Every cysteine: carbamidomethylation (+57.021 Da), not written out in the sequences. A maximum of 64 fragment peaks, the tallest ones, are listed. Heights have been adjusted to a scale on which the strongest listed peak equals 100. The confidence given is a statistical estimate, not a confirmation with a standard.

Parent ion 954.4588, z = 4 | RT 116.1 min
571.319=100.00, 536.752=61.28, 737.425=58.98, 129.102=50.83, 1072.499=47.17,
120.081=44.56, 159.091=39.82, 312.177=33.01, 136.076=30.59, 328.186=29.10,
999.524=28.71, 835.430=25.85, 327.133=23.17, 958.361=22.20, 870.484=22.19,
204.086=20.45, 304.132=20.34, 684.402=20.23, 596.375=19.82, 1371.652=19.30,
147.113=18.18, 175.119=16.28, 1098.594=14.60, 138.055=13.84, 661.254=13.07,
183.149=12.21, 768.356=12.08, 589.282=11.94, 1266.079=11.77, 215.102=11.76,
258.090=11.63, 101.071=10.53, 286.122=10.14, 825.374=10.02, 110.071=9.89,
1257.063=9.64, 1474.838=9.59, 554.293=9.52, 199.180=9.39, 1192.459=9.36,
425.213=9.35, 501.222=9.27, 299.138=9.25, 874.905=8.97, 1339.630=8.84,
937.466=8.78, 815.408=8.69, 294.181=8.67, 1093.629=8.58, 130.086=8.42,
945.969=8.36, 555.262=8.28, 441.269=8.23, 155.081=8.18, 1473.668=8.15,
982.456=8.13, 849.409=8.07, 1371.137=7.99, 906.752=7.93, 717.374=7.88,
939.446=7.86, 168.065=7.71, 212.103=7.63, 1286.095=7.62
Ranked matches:
* GRMSMKEVDEQMLNVQNKNSSYFVEWIPNNVK (highly likely, 90%)
Modified residues: none | Chemical formula: C165H260N46O52S3 | Explained intensity: 39% | Neutral mass: 3813.806 Da
Fragment assignments: 147.113 -> y(1) +K; 571.319 -> y(5); 684.402 -> y(6) +I; 870.484 -> y(7) +W; 999.524 -> y(8) +E; 1098.594 -> y(9) +V; 768.356 -> b(13)^2+; 825.374 -> b(14)^2+ +N; 874.905 -> b(15)^2+ +V; 939.446 -> b(24)^3+; 982.456 -> b(25)^3+ +E; 129.102 -> y(1)-H2O; 130.086 -> y(1)-NH3; 554.293 -> y(5)-NH3; 425.213 -> int. PNNV; 101.071 -> Q immonium; 120.081 -> F immonium; 136.076 -> Y immonium; 159.091 -> W immonium

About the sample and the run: organism=Homo sapiens. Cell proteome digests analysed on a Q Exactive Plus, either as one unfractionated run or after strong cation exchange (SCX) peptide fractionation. Digest: trypsin. Method used for fragmentation: HCD.